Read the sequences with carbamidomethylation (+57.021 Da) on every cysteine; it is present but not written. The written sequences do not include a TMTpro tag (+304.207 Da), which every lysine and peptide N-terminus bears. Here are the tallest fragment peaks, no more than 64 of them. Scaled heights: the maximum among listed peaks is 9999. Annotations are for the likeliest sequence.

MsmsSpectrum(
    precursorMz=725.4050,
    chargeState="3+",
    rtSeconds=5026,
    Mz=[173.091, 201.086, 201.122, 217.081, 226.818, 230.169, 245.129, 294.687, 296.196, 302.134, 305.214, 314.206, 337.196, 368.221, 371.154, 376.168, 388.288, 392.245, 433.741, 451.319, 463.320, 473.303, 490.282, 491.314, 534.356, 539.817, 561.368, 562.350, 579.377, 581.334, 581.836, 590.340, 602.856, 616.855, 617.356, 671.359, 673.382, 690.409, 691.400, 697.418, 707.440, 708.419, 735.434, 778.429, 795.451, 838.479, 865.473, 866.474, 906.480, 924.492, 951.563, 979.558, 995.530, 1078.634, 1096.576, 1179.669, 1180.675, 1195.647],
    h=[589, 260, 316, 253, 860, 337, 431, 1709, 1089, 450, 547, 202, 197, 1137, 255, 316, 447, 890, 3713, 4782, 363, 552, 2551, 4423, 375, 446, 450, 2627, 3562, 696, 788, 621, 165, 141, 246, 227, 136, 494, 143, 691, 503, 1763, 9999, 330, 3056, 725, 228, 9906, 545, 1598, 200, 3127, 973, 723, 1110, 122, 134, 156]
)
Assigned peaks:
* 173.091 = internal TA
* 201.086 = internal AE
* 201.122 = internal VT
* 217.081 = internal ES
* 245.129 = internal PF
* 296.196 = internal LVT-H2O
* 302.134 = internal TAE
* 305.214 = cleaved tag
* 314.206 = internal LVT
* 376.168 = internal PFM
* 392.245 = b1
* 451.319 = y1
* 463.320 = a2
* 473.303 = b2-H2O
* 491.314 = b2
* 561.368 = y2-H2O
* 562.350 = y2-NH3
* 579.377 = y2
* 690.409 = y3-H2O
* 707.440 = a4
* 708.419 = y3
* 735.434 = b4
* 778.429 = y4-NH3
* 795.451 = y4
* 838.479 = a5
* 866.474 = b5
* 906.480 = y5-H2O
* 924.492 = y5
* 951.563 = a6
* 979.558 = b6
* 995.530 = y6
* 1078.634 = b7
* 1096.576 = y7
* 1179.669 = b8
* 1180.675 = b8 isotope
* 1195.647 = y8
Candidates, best first:
* SVPFMLVTAESEQK (prob. 0.99)
Elemental formula: C85[13C]14H162N18[15N]4O29S | Organism: Bdellovibrio bacteriovorus | Measured neutral mass: 2173.193 Da

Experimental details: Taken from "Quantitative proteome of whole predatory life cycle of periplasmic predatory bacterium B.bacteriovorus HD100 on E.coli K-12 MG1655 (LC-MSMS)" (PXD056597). Species sampled: Bdellovibrio bacteriovorus HD100. Recorded for this sample: strain: HD100 and K-12 MG1655; material: cell pellet; genotype: wild type; medium: Ca/HEPES buffer. Digestion was done with trypsin. Analysis was carried out on Orbitrap Fusion Lumos.